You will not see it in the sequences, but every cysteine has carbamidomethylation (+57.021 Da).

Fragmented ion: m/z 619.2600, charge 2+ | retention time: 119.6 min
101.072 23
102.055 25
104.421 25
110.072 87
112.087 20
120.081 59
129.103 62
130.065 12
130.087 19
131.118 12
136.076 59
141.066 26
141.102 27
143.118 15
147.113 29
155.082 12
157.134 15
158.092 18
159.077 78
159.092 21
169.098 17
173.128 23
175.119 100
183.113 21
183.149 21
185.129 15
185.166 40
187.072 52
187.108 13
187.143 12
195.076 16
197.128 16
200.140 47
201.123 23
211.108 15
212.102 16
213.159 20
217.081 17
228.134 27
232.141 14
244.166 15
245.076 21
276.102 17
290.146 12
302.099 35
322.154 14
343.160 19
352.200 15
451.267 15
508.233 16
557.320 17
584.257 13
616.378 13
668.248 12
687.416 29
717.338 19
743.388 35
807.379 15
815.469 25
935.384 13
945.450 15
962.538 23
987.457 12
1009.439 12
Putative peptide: DADEGELWM[Oxidation]R (99%)
PTMs: oxidation on M9; Formula: C51H76N14O20S; Calculated monoisotopic mass: 1236.5081 Da; Precursor mass error: -2.1 ppm; Intensity explained: 29%; Source protein: AMP-binding enzyme (L490_0926, A0ABR4RGJ8); Species: Bordetella bronchiseptica; Measured neutral mass: 1236.505 Da; Order taken from the database: D1-A2, G5-L7
Explained peaks: y1 (175.119), a2 (159.077), b2 (187.072), y6-64 (743.388), b3 (302.099), imm. E (102.055), imm. W (159.092), imm. R-17 (112.087), y1-17 (158.092), y4-64 (557.320), y3 (508.233), y6 (807.379), y2 (322.154), y8-64 (987.457)
Probable second peptide in the scan: AGM[Oxidation]FQATVALGR (2+), giving y2 (232.141), b3 (276.102), y6 (616.378), y7 (687.416), y8 (815.469), y9 (962.538)

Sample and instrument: The biological material was derived from Bordetella bronchiseptica. Sample details: material: cells; medium: Stainer-Scholte medium. Proteins were digested with trypsin. Measured on Q Exactive.